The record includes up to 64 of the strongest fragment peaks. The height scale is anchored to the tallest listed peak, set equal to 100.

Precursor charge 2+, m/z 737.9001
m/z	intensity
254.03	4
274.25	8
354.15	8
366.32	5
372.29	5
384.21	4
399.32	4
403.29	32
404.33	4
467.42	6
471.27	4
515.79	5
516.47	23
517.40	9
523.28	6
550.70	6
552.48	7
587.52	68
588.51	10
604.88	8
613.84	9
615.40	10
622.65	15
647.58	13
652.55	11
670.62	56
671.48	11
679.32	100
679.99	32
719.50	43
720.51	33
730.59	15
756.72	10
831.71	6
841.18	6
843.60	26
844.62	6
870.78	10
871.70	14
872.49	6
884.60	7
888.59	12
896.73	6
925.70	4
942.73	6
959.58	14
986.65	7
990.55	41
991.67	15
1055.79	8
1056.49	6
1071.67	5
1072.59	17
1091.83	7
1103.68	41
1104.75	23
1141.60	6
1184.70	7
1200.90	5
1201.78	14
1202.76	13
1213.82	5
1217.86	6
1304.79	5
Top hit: GNSIIM[+15.9949]LE[+14.0157]ALERV
How sure: probable, 90%
PTMs: oxidation on M6 and methylation on E8; Calculated mass: 1473.7861 Da; Share of listed intensity explained: 60%; Backbone bonds with an ion: 10 of 12; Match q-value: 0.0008
Marked peaks: y(2) at 274.25; y(3) at 403.29; y(4) at 516.47; y(5) at 587.52; y(6) at 730.59; y(7) at 843.60; y(8) at 990.55; y(9) at 1103.68; y(9)^2+ at 552.48; y(11)^2+ at 652.55; b(4) at 372.29; b(8) at 888.59; b(9) at 959.58; b(10) at 1072.59; b(11) at 1201.78; b(12)^2+ at 679.32; b(4)-H2O at 354.15; b(5)-H2O at 467.42; b(6)-NH3 at 615.40; b(9)-NH3 at 942.73; b(10)-NH3 at 1055.79; b(11)-NH3 at 1184.70; y(3) 13C at 404.33; y(4) 13C at 517.40; y(5) 13C at 588.51; y(7) 13C at 844.62; y(8) 13C at 991.67; y(9) 13C at 1104.75; b(11) 13C at 1202.76

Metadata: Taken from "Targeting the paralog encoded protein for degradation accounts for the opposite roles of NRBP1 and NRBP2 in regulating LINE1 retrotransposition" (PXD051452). Biological source: Homo sapiens. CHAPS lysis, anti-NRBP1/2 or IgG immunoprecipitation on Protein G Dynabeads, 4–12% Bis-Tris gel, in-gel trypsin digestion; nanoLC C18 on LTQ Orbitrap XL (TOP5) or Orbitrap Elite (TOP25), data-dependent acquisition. Sample details: strain: MCF-7; material: cells; extract: immunoprecipitate, in-gel trypsin digest. Digested with trypsin. Low-resolution MS/MS; allow 0.5 m/z on fragment masses.